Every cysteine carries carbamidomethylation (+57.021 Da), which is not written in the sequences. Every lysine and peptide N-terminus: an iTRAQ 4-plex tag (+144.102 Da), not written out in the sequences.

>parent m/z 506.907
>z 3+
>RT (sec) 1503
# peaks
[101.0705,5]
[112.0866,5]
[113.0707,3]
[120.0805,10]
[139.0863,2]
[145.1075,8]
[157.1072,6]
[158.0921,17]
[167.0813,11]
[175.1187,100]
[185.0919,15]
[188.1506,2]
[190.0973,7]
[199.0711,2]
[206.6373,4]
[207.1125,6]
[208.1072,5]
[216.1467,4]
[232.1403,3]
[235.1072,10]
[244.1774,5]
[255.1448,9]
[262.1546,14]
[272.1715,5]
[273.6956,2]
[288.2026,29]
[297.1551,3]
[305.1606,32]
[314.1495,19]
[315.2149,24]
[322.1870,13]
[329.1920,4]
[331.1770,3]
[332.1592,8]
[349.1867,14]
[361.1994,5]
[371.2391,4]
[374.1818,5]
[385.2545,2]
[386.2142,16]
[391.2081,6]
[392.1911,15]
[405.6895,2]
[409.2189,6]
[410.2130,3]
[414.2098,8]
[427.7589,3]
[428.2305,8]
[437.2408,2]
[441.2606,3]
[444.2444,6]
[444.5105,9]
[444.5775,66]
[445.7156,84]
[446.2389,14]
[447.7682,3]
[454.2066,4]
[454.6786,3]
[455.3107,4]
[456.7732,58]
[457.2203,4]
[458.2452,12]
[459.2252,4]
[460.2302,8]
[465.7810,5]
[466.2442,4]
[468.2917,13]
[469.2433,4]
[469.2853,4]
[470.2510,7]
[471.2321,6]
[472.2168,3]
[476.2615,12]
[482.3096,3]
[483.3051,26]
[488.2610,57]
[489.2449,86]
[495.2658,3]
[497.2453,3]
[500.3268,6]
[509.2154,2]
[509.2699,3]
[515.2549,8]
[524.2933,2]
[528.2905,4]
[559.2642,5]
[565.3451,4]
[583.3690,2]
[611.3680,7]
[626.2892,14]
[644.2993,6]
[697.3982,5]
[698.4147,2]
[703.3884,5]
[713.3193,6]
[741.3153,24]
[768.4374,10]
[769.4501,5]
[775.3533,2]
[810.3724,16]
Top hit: VAPAQPS(+79.97)EEGPGR, probability 99%
Theoretical neutral mass: 1517.6997 Da; Explained intensity: 25%; Bonds covered: 10 of 12; Stretches of unproven order: P3-A4, P6-S7
Peak annotations: immonium Q 101.0705, immonium R-NH3 112.0866, intact tag 145.1075, y1-H2O 157.1072, y1-NH3 158.0921, y1 175.1187, y2 232.1403, b1 244.1774, int. PAQ 297.1551, b2 315.2149, y3 329.1920, y4 386.2142, y8-H3PO4²⁺ 405.6895, y8²⁺ 454.6786, a4 455.3107, b4 483.3051, y5-H2O 497.2453, y5 515.2549, a5 583.3690, b5 611.3680, y6-H2O 626.2892, y6 644.2993, y7-H3PO4 713.3193, y8-H3PO4 810.3724

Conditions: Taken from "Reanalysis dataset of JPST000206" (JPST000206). The analysed material came from Homo sapiens. IMAC phosphopeptide enrichment, iTRAQ labelling (metastatic 116/117, parent 114/115), SCX fractionation, reversed-phase LC-MS/MS on LTQ Orbitrap Velos with HCD or CID fragmentation. Experimental condition: strain: HCT116; material: cells; extract: IMAC phosphopeptide enrichment; itraq mix: metastatic clone (116, 117) and non-metastatic parent clone (114, 115). The sample was digested using trypsin. Which instrument? LTQ Orbitrap Velos.